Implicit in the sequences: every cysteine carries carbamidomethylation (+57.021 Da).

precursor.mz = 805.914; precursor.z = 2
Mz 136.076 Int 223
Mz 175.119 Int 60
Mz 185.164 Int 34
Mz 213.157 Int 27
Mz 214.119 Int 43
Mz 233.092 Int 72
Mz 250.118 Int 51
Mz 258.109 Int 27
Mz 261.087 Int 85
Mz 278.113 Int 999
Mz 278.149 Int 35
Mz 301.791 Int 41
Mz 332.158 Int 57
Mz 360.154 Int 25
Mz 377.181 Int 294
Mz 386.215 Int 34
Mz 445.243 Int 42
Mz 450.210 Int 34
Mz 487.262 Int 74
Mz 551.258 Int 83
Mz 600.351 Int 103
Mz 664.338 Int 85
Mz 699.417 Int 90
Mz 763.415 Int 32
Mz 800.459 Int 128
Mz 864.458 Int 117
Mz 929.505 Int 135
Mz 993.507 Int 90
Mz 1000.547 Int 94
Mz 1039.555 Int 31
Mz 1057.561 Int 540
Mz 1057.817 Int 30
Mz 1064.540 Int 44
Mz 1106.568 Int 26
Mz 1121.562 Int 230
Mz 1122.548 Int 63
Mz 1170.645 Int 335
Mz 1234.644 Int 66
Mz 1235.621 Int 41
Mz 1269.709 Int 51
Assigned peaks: 175.119 (y(1)) | 450.210 (y(3)) | 551.258 (y(4)) | 664.338 (y(5)) | 763.415 (y(6)) | 864.458 (y(7)) | 993.507 (y(8)) | 1064.540 (y(9)) | 1121.562 (y(10)) | 1234.644 (y(11)) | 278.113 (b(2)) | 377.181 (b(3)) | 386.215 (y(3)-CH4SO) | 487.262 (y(4)-CH4SO) | 699.417 (y(6)-CH4SO) | 800.459 (y(7)-CH4SO) | 929.505 (y(8)-CH4SO) | 1000.547 (y(9)-CH4SO) | 1057.561 (y(10)-CH4SO) | 1170.645 (y(11)-CH4SO) | 1269.709 (y(12)-CH4SO) | 261.087 (b(2)-NH3) | 360.154 (b(3)-NH3) | 250.118 (a(2)) | 185.164 (int VL-CO) | 213.157 (int VL) | 214.119 (int NV) | 258.109 (int GAE) | 136.076 (Y immonium)
Top candidate: YNVLGAETVLTQM(+15.99)R
Match confidence: very strong
Alternatives: -
Modifications: oxidation on M13 | Formula: C69H115N19O23S | Theoretical neutral mass: 1609.8134 Da | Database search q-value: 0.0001 | Organism: Mus musculus | Observed mass: 1609.813 Da | Order not shown by the fragments: Y1-N2, Q12-M13

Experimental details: The study covers Bos taurus and Mus musculus. Sample details: material: retina serial section; section number: 6. Protease used: trypsin. Instrument: Q Exactive HF (fragmentation by HCD).